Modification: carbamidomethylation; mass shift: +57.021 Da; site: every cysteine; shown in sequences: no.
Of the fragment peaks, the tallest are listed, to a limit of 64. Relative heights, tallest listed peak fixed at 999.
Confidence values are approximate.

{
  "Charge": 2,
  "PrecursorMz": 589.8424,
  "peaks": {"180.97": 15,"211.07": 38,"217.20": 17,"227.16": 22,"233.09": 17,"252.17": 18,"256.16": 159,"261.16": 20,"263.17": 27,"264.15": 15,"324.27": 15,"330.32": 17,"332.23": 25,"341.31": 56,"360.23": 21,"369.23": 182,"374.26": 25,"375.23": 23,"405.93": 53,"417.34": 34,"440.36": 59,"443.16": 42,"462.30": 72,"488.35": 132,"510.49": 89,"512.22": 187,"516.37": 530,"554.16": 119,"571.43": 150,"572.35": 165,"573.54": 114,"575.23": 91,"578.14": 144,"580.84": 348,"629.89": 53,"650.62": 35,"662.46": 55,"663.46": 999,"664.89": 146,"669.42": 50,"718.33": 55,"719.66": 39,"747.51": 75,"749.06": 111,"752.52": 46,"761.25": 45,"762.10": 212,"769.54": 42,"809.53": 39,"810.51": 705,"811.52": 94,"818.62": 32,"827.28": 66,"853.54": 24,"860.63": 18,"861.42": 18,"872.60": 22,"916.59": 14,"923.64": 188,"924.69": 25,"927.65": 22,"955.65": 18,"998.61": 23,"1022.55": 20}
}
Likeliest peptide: GVVLFPWQAR(+6)
Est. probability: 99%
Next best: n/a
Monoisotopic mass: 1177.6703 Da
Mass error: -0.1 ppm
Explained intensity: 60%
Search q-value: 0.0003
Protein match: Polymerase delta-interacting protein 2 (POLDIP2, Q9Y2S7)
Residues: 92-101
Taxon: Homo sapiens
Residues the ladder does not order: G1-V2, P6-Q8
Peak assignments:
b3 256.16
y5++ 332.23
a4 341.31
b4 369.23
y6++ 405.93
y7++ 462.30
a5 488.35
y8++ 512.22
b5 516.37
precursor-H2O++ 580.84
y5 663.46
y6 810.51
y6 13C 811.52
y7 923.64
y7 13C 924.69
b8 927.65
b9 998.61

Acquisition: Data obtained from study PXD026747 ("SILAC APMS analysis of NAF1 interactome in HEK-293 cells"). Sample from Homo sapiens. Conditions of this sample: strain: Flp-In T-REx 293; material: cells; time: 3 h induction. Digest: trypsin. The spectra were recorded on LTQ Orbitrap Elite. Fragments were measured at unit resolution, so match them within 0.5 m/z.